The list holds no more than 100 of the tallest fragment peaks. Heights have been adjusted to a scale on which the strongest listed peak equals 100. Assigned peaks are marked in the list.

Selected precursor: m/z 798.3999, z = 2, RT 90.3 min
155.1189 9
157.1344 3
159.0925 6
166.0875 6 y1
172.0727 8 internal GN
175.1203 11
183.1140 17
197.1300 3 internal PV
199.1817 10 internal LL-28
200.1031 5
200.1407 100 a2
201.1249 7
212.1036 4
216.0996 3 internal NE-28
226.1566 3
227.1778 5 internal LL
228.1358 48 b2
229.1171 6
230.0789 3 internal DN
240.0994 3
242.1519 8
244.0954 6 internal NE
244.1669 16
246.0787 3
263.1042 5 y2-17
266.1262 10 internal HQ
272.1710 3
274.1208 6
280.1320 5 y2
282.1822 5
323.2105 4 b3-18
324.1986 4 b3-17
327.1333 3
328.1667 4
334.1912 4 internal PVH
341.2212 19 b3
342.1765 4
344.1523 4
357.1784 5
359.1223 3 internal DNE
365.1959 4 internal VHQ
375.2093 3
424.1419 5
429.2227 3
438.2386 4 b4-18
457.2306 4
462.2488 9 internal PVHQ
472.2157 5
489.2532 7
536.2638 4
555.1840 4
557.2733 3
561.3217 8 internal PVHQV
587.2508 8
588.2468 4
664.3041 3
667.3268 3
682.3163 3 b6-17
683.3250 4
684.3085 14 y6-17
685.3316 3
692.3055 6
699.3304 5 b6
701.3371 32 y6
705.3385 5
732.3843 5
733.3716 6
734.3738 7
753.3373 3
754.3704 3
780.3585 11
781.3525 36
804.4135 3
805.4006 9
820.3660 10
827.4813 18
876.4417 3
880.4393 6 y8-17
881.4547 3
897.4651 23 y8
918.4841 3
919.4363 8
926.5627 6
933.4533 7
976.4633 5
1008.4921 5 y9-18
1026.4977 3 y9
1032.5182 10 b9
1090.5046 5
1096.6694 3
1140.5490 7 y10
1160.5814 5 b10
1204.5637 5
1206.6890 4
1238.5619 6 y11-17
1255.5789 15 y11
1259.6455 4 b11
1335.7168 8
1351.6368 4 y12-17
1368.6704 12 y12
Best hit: NLLDNEPVHQVGNF
Confidence in the match: confident
Precursor mass error: +7.1 ppm
Intensity explained: 53%
Cleavages seen: 11 of 13
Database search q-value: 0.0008
Neutral mass: 1594.785 Da
Cleavage: one end was not made by the enzyme
Order taken from the database: N1-L2, P7-V8

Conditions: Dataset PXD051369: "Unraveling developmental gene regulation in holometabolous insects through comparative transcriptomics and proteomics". The specimen is from Bombyx mori. Recorded for this sample: material: whole animal; time: egg, freshly laid (white); stage: egg. Protease: trypsin. The instrument in this experiment was Orbitrap Exploris 480; ions were fragmented by HCD.